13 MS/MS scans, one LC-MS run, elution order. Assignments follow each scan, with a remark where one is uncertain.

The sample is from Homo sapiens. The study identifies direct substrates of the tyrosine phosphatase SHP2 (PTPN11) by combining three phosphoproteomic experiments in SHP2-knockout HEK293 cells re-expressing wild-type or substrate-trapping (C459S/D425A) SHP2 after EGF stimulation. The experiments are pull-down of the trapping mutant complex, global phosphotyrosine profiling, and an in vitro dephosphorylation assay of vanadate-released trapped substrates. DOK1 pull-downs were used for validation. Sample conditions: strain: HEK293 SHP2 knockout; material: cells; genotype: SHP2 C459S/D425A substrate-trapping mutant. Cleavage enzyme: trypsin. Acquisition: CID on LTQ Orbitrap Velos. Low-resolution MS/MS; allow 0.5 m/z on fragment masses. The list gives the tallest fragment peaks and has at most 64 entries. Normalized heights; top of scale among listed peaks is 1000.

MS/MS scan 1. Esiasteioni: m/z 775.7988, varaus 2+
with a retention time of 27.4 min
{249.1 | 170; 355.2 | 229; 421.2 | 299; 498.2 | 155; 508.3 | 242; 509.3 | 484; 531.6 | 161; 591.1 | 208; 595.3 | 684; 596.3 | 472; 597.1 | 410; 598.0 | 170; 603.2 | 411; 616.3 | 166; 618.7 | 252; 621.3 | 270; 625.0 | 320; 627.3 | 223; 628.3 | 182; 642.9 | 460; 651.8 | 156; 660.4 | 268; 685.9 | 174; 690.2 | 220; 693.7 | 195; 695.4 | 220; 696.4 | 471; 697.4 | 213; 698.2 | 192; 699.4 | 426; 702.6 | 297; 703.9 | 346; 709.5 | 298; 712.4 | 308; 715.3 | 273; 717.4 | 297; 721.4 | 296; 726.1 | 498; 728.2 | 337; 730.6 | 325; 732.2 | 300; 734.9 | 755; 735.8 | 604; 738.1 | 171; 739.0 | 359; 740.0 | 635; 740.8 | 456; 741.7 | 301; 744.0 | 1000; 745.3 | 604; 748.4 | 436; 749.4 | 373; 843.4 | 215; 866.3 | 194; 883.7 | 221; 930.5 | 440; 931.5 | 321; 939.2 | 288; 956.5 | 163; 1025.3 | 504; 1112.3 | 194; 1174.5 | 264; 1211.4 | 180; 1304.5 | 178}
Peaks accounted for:
y3	421.2
y4	508.3
y5	595.3
y6	696.4
y7	843.4
y8	930.5
y10++	651.8
y11++	702.6
b2	249.1
b4	621.3
b7	956.5
b4-H2O	603.2
b5-H2O	690.2
b9-H2O	1112.3
b10-H2O	1211.4
y6 13C	697.4
y8 13C	931.5
Possible sequences:
* FTEY[Phospho]SM[Oxidation]TSSVM[Oxidation]R, 0.98
Theoretical neutral mass: 1549.5830 Da | Backbone bonds with an ion: 8 of 11 | Taxon: Homo sapiens | Observed mass: 1549.583 Da | Order taken from the database: E3-Y4, V10-R12

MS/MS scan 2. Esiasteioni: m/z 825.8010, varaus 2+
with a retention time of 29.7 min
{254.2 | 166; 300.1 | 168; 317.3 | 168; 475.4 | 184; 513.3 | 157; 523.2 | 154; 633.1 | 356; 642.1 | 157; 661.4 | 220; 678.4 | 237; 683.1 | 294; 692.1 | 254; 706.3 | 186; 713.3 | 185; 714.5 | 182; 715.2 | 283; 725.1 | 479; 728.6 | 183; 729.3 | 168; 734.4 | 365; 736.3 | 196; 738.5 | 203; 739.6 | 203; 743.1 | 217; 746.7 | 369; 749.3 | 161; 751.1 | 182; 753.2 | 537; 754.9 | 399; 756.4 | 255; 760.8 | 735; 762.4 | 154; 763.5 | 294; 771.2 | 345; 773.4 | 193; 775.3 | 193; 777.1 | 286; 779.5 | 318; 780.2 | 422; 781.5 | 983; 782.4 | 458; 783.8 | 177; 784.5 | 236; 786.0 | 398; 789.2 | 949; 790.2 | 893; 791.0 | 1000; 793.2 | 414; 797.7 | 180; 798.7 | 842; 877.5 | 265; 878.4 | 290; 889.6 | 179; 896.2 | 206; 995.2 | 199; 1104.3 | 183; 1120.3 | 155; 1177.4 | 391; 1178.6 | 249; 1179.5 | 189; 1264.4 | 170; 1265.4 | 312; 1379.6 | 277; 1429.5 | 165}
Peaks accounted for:
y3	317.3
y7	877.5
y8	1120.3
y9	1177.4
y10	1264.4
y10++	633.1
y11	1379.6
b9	1104.3
y3-NH3	300.1
b3-H2O	254.2
b6-H2O	513.3
b12-H2O	1429.5
y6-NH3 or y13-H2O++	773.4
y9 13C	1178.6
Possible sequences:
* SPSDSGY[Phospho]SY[Phospho]ETIGK, 0.90
Theoretical neutral mass: 1649.5899 Da | Backbone bonds with an ion: 7 of 13 | Taxon: Homo sapiens | Observed mass: 1649.587 Da | Order taken from the database: S1-S3, S8-Y9, E10-T11, I12-K14

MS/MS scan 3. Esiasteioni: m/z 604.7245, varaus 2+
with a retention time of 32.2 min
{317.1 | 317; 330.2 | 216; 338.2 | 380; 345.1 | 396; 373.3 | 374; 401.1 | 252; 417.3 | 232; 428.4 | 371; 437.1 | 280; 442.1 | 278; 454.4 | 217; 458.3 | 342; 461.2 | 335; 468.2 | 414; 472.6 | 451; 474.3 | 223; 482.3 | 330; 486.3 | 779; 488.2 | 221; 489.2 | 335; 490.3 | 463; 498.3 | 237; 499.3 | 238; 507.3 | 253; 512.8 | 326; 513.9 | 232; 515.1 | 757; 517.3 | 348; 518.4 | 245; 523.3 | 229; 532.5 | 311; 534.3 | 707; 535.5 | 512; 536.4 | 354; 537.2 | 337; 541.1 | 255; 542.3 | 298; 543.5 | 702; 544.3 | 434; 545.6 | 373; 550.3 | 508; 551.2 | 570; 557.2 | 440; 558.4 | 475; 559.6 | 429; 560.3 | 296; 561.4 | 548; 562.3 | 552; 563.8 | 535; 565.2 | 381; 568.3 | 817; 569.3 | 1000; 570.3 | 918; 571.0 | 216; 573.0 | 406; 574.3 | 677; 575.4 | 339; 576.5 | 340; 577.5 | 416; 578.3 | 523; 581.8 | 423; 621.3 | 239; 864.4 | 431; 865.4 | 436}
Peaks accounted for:
y2	338.2
y3	437.1
y4	534.3
y5	621.3
y6	864.4
b2	345.1
b3-H3PO4	490.3
a2	317.1
Possible sequences:
* T[Phospho]YY[Phospho]SPVYR, 0.80
* TY[Phospho]YS[Phospho]PVYR, 0.10
* TY[Phospho]Y[Phospho]SPVYR, 0.05
The doubt is over which residue is modified.
Taxon: Homo sapiens | Observed mass: 1207.434 Da

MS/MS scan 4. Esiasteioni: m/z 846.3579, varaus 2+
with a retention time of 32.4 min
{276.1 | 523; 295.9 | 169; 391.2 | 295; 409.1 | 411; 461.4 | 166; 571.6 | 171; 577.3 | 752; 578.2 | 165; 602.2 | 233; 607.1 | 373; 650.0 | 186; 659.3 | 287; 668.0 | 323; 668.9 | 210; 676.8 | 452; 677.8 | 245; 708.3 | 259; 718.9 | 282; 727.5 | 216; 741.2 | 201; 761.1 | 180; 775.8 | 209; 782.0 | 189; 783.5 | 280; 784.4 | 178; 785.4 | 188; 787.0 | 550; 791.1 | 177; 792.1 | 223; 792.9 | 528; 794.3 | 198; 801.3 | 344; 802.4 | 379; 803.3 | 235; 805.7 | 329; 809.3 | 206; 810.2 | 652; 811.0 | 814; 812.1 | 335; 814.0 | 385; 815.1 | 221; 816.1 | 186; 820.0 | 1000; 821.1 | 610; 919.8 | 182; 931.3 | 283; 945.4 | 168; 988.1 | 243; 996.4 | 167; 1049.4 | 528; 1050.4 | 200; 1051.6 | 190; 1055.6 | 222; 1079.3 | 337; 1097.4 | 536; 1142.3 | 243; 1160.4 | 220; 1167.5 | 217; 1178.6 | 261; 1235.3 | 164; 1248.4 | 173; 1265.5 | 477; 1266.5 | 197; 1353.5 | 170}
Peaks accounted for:
y2	276.1
y3	391.2
y5	577.3
y8	1049.4
y10	1265.5
y11++	676.8
y13++	782.0
y6-H2O	802.4
y7-NH3	931.3
b4-H2O	409.1
y5 13C	578.2
y8 13C	1050.4
y10 13C	1266.5
Possible sequences:
* EPLSSETQY[Phospho]SVDTR, 0.98
Theoretical neutral mass: 1690.7087 Da | Backbone bonds with an ion: 7 of 13 | Observed mass: 1690.701 Da | Order taken from the database: P2-L3, S5-E6, T7-Y9, S10-V11, T13-R14

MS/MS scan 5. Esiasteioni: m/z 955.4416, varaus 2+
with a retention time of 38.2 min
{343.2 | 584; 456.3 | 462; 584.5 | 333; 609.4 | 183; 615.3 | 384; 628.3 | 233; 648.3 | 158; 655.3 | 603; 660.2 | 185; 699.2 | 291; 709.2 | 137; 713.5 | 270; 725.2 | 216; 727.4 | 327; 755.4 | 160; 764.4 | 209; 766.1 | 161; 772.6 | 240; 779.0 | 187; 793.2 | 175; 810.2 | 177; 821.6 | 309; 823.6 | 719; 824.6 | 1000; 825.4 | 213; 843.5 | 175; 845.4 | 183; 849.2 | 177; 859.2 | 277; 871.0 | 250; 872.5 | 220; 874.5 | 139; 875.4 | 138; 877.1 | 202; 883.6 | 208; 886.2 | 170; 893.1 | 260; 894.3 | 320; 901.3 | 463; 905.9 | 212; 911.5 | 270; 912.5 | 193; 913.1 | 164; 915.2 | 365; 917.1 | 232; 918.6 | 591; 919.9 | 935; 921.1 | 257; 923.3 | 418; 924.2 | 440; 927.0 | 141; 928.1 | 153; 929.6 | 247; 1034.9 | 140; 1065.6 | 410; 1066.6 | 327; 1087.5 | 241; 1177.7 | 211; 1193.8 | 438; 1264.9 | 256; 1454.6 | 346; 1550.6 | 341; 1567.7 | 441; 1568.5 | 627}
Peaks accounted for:
y3	343.2
y4	456.3
y5	584.5
y6	655.3
y8	823.6
y10	1065.6
y11	1193.8
b7	845.4
b9	1087.5
b13	1454.6
b14	1567.7
b5-H2O	628.3
b6-H2O	699.2
b14-NH3	1550.6
y10 13C	1066.6
Possible sequences:
* S[Phospho]VTDYAQQNPAAQIPAR, 0.60
* SVTDY[Phospho]AQQNPAAQIPAR, 0.25
* SVT[Phospho]DYAQQNPAAQIPAR, 0.15
The doubt is over which residue is modified.
Taxon: Homo sapiens | Observed mass: 1908.869 Da

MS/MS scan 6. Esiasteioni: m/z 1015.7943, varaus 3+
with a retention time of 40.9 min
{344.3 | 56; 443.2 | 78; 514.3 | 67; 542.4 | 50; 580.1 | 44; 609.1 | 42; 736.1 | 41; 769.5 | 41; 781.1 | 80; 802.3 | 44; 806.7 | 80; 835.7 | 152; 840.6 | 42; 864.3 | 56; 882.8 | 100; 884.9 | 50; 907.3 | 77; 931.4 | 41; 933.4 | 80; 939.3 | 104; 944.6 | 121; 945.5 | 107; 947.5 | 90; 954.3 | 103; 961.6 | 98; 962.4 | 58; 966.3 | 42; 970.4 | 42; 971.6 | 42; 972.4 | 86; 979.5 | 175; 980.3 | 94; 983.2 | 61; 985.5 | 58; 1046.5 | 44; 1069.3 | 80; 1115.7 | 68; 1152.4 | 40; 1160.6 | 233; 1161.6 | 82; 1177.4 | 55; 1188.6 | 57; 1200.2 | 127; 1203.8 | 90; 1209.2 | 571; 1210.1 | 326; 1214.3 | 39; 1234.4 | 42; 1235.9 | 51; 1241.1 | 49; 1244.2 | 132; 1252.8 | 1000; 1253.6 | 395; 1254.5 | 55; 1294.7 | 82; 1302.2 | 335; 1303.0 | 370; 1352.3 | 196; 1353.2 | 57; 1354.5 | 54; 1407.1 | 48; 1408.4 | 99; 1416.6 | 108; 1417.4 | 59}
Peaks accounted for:
y11	1408.4
y21++	1160.6
y22++	1209.2
y22+++	806.7
y23++	1252.8
y24++	1302.2
y26+++	944.6
b3	344.3
b4	443.2
b5	542.4
y22-H2O++	1200.2
y23-H3PO4++	1203.8
y25-H3PO4++	1303.0
y26-H2O++	1407.1
Possible sequences:
* TLEVVSPSQSVTGSAGHTPYYQS[Phospho]PTDEK, 0.30
* TLEVVSPSQSVTGSAGHTPYY[Phospho]QSPTDEK, 0.30
* TLEVVSPSQSVTGSAGHTPY[Phospho]YQSPTDEK, 0.25
* anything else, 0.15
The doubt is over which residue is modified.
Taxon: Homo sapiens | Observed mass: 3044.361 Da

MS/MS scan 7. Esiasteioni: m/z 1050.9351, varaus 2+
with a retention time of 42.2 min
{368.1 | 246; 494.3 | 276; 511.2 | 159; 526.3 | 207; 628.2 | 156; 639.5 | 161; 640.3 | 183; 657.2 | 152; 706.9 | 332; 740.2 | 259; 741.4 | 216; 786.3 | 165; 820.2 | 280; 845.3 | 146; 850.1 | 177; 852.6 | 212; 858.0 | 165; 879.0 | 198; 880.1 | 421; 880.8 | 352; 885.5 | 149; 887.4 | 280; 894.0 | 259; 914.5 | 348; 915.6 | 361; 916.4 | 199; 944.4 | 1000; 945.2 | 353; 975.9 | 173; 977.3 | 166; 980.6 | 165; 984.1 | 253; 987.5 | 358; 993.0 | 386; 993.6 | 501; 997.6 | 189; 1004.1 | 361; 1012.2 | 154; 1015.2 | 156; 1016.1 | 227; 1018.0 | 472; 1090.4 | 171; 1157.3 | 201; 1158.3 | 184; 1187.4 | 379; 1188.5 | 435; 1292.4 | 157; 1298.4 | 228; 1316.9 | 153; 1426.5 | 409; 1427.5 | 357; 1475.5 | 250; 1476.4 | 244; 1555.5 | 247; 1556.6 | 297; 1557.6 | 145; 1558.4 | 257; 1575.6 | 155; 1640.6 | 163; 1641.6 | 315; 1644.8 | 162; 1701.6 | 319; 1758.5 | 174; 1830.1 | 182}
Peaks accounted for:
y4	526.3
y6	740.2
y7	887.4
y8	944.4
y9	1187.4
y14	1701.6
y15	1758.5
y15++	880.1
y16++	915.6
b8	657.2
b9	786.3
b10	914.5
b11	1157.3
b15	1575.6
y10-NH3	1298.4
y12-H3PO4	1475.5
y12-H2O	1555.5
y12-NH3	1556.6
b7-NH3	511.2
y8 13C	945.2
b11 13C	1158.3
y12-H3PO4 13C	1476.4
Possible sequences:
* AAEAGGAEEQY[Phospho]GFLTT[Phospho]PTK, 0.95
Theoretical neutral mass: 2099.8490 Da | Backbone bonds with an ion: 10 of 18 | Taxon: Homo sapiens | Observed mass: 2099.856 Da | Order taken from the database: A1-E3, G6-E8, L14-T15, T16-K19

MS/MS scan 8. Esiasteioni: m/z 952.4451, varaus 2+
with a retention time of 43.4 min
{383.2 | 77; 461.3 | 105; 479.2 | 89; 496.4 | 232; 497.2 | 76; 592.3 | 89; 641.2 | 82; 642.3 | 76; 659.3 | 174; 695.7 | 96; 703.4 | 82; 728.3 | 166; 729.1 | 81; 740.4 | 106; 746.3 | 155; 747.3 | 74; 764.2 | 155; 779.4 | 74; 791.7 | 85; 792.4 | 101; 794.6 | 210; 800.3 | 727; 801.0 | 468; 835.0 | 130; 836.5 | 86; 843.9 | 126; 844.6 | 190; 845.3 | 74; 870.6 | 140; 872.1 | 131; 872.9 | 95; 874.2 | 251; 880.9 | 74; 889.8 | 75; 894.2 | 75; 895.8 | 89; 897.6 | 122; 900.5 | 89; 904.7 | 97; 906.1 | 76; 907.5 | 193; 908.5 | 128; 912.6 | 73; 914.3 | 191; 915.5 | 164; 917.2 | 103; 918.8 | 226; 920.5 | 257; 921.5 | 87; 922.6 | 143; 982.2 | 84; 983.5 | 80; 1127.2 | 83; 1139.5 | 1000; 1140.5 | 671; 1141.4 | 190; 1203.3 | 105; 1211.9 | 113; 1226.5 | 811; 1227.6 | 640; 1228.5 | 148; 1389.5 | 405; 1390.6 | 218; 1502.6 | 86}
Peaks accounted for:
y6	592.3
y11	1139.5
y12	1226.5
y13	1389.5
y14	1502.6
y15++	800.3
y16++	843.9
b7	764.2
b4-H2O	383.2
b6-H2O	659.3
b7-H2O	746.3
b7-H2O 13C	747.3
y11 13C	1140.5
y12 13C	1227.6
y13 13C	1390.6
Possible sequences:
* ESSPLYSPTFSDSTSAVK at M+1, 0.90
Theoretical neutral mass: 1901.8895 Da | Backbone bonds with an ion: 7 of 17 | Observed mass: 1902.876 Da (M+1 peak) | Order taken from the database: E1-S2, P8-D12, S13-K18

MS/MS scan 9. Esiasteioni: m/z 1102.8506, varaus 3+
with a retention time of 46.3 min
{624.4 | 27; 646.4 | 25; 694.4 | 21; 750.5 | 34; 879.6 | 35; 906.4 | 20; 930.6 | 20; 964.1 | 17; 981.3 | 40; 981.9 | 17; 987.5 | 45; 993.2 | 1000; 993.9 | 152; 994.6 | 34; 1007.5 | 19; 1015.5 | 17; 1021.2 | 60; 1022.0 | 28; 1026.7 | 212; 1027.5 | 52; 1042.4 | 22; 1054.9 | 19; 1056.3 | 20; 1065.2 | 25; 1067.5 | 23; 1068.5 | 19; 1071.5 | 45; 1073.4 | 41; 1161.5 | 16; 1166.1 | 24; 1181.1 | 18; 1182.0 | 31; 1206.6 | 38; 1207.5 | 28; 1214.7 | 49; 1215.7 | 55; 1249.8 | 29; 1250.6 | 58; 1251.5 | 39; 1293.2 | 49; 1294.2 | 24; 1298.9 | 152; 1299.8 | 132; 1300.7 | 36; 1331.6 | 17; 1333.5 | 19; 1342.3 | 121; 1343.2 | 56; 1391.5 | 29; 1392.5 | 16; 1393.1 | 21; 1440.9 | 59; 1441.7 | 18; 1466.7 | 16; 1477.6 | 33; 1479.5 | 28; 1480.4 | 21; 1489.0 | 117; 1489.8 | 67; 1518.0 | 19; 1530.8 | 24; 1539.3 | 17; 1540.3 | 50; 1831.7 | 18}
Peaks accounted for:
y10	1206.6
y13	1477.6
y20++	1166.1
y21++	1214.7
y23++	1298.9
y24++	1342.3
y27++	1489.0
y27+++	993.2
y28+++	1026.7
b6	624.4
b9	879.6
y17-H2O++	993.9
b7-NH3	694.4
y10 13C	1207.5
Possible sequences:
* TQTPPVSPAPQPTEERLPSSPVY[Phospho]EDAASFK, 0.70
* TQTPPVSPAPQPTEERLPSS[Phospho]PVYEDAASFK, 0.10
* anything else, 0.20
The doubt is over which residue is modified.
Taxon: Homo sapiens | Observed mass: 3305.530 Da

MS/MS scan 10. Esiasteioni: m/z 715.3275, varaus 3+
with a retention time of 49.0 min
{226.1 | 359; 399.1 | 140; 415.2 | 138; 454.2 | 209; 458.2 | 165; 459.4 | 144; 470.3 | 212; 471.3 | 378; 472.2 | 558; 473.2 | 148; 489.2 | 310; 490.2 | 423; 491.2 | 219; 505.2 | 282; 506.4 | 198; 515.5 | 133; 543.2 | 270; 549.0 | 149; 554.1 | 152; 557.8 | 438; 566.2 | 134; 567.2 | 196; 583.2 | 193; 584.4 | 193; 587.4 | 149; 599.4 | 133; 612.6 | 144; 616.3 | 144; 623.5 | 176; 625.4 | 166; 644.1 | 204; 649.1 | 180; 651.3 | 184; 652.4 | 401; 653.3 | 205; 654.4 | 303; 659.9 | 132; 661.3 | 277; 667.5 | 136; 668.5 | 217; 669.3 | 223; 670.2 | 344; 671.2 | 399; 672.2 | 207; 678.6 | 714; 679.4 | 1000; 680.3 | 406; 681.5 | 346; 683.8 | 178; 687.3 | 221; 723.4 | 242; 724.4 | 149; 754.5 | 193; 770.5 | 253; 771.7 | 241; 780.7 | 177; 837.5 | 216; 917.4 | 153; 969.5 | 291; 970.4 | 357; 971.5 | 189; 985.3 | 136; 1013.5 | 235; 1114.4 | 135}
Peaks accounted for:
y4	471.3
y7	770.5
y8	1013.5
y9	1114.4
y9++	557.8
b4	472.2
b5	587.4
b8	917.4
b12++	723.4
b13++	780.7
y2-H2O	226.1
b4-H2O or y4-NH3	454.2
b10++ or y5-H2O	566.2
b4 13C	473.2
Possible sequences:
* EITQDTNDITY[Phospho]ADLNLPK, 0.98
Theoretical neutral mass: 2142.9722 Da | Backbone bonds with an ion: 9 of 17 | Taxon: Homo sapiens | Observed mass: 2142.961 Da | Order taken from the database: E1-Q4, T6-D8, N15-K18

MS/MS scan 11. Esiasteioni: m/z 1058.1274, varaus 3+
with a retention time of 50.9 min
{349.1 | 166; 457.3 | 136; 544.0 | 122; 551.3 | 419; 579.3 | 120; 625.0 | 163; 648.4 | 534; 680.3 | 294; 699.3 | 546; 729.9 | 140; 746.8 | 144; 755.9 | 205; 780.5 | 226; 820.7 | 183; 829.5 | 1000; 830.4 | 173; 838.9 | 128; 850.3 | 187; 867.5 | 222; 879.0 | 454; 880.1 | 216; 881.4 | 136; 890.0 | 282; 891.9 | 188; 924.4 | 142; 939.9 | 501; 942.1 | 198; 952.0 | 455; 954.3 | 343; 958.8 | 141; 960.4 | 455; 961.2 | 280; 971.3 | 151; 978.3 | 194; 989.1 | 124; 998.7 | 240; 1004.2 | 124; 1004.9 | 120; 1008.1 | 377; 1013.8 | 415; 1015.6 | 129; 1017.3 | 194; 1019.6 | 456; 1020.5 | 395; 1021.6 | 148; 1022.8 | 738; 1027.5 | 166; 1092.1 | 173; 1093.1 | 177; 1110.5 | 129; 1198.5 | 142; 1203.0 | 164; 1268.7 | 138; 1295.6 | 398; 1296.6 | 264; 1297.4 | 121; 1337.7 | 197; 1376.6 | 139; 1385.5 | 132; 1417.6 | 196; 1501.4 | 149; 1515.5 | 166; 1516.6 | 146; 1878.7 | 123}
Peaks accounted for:
y4	551.3
y5	680.3
y11	1198.5
y12	1295.6
y12++	648.4
y13++	699.3
y14++	755.9
y15++	829.5
y16++	879.0
y17++	960.4
y18++	1017.3
y22++	1203.0
b9	954.3
b14	1515.5
b17++	939.9
y14-H2O++	746.8
y18-H2O++	1008.1
b19-H2O++	1022.8
b21++ or y20++	1110.5
y12 13C	1296.6
b14 13C	1516.6
Possible sequences:
* VS[Phospho]PSSTEADGELYVFNTPSGTSSVETQM[Oxidation]R, 0.55
* VSPSS[Phospho]TEADGELYVFNTPSGTSSVETQM[Oxidation]R, 0.15
* VSPS[Phospho]STEADGELYVFNTPSGTSSVETQM[Oxidation]R, 0.15
* anything else, 0.15
The doubt is over which residue is modified.
Taxon: Homo sapiens | Observed mass: 3171.360 Da

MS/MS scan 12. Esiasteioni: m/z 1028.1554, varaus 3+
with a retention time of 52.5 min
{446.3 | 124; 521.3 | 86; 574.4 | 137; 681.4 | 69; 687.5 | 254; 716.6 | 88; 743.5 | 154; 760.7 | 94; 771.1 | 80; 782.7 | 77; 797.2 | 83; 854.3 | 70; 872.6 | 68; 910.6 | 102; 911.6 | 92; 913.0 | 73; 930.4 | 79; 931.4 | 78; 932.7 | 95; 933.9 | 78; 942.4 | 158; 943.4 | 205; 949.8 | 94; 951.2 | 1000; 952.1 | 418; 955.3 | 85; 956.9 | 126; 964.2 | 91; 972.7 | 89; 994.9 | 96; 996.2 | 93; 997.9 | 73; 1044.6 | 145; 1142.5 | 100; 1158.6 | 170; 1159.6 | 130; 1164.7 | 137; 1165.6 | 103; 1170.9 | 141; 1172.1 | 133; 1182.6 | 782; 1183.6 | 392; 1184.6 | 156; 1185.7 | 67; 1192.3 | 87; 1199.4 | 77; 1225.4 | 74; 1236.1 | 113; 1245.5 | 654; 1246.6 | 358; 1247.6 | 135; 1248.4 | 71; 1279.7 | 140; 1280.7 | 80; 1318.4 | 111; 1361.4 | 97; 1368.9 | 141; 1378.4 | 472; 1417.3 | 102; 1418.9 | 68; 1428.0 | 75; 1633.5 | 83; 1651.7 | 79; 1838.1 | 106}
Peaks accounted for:
y4	446.3
y5	574.4
y6	687.5
y7	930.4
y8	1044.6
y9	1158.6
y10	1245.5
y12++	716.6
y17++	951.2
y21++	1142.5
y22++	1170.9
b7	743.5
b12	1182.6
b13	1279.7
y26-H2O++	1368.9
b12-H2O	1164.7
b19-H2O++	910.6
b27-H2O++	1417.3
y9 13C	1159.6
b12 13C	1183.6
y10 13C	1246.6
b13 13C	1280.7
Possible sequences:
* TVQPVAM[Oxidation]GPDGLPVDASSVSNNY[Phospho]IQTLGR, 0.90
Theoretical neutral mass: 3081.4478 Da | Backbone bonds with an ion: 12 of 28 | Taxon: Homo sapiens | Observed mass: 3081.444 Da | Order taken from the database: T1-M7, P9-L12, V14-S17, S18-V19, T26-R29

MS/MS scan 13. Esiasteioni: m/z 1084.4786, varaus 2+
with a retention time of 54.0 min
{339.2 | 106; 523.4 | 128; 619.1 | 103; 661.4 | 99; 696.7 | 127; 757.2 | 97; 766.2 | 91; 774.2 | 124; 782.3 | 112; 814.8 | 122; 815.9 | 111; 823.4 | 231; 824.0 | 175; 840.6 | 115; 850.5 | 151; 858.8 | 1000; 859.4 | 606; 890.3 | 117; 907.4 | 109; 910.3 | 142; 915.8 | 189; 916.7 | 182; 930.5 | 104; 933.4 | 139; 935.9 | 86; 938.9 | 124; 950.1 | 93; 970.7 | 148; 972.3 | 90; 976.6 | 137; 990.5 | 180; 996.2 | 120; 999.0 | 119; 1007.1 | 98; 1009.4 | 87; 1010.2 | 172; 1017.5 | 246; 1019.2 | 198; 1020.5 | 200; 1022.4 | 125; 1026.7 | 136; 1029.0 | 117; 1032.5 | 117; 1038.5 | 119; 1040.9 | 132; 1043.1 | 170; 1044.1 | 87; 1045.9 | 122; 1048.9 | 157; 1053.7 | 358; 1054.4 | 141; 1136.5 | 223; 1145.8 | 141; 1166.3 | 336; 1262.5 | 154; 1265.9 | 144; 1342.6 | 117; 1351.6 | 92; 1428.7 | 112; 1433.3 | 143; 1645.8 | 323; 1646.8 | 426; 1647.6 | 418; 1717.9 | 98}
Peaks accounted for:
y9	1136.5
y14	1645.8
y14++	823.4
y15++	858.8
y17++	972.3
y18++	1029.0
b3	339.2
b9	933.4
b10	1032.5
y9-H3PO4	1038.5
y4 or b5	523.4
Possible sequences:
* [Gln->pyro-Glu]-QNLLAPQNAVSS[Phospho]EETNDFK, 0.35
* [Gln->pyro-Glu]-QNLLAPQNAVS[Phospho]SEETNDFK, 0.35
* [Gln->pyro-Glu]-QNLLAPQNAVSSEET[Phospho]NDFK, 0.30
The doubt is over which residue is modified.
Taxon: Homo sapiens | Observed mass: 2166.943 Da